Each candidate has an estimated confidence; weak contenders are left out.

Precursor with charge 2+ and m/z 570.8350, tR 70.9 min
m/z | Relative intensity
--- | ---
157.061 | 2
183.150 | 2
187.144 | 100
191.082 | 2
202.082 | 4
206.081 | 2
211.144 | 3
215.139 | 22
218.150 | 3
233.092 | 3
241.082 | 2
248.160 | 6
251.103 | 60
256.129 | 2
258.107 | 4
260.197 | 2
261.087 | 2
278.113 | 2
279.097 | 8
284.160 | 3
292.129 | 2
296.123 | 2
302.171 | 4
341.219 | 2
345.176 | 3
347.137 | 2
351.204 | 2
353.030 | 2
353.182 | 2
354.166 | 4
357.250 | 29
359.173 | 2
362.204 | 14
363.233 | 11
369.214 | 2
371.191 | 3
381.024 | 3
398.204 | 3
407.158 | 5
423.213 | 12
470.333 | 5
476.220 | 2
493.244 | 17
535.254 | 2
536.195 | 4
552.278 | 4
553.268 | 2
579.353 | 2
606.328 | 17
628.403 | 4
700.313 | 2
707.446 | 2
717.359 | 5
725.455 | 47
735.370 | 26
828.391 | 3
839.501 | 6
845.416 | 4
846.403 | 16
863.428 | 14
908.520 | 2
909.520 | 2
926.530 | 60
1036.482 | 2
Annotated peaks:
m/z 260.197: y2
m/z 357.250: y3
m/z 470.333: y4
m/z 628.403: y6
m/z 725.455: y7
m/z 363.233: y7++
m/z 839.501: y8
m/z 926.530: y9
m/z 215.139: b2
m/z 302.171: b3
m/z 707.446: y7-H2O
m/z 908.520: y9-H2O
m/z 284.160: b3-H2O
m/z 398.204: b4-H2O
m/z 552.278: b6-H2O
m/z 187.144: a2
m/z 183.150: internal-LP-CO
m/z 202.082: internal-SN
m/z 211.144: internal-LP
m/z 256.129: internal-PGT
m/z 369.214: internal-PGTL
m/z 579.353: internal-PGTLPI
m/z 909.520: y9-H2O isotope
Potential peptides:
1. TISNPGTLPIK [very strong]
Mods: none
Elemental formula: C51H89N13O16
Error: +0.4 ppm
Cleavages seen: 7 of 10
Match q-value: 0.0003
Protein match: Uncharacterized protein aq_758 (aq_758, O66960)
Position in protein: 58-68
Organism: Aquifex aeolicus

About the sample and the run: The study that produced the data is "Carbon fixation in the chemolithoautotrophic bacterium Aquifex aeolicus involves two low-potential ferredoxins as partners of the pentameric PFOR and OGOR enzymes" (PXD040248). The biological source of the sample is Aquifex aeolicus. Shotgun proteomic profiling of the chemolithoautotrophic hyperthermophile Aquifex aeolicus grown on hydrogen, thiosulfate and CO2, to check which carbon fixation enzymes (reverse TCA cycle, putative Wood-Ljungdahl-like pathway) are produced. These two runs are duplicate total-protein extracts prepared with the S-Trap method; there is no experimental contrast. The sample: strain: VF5; material: cells; medium: SME mineral medium with thiosulfate under H2/CO2; time: late exponential phase; extract: total protein extract (5% SDS), S-Trap digestion. Proteolysis was carried out with trypsin. Mass spectrometer Q Exactive, fragmentation HCD.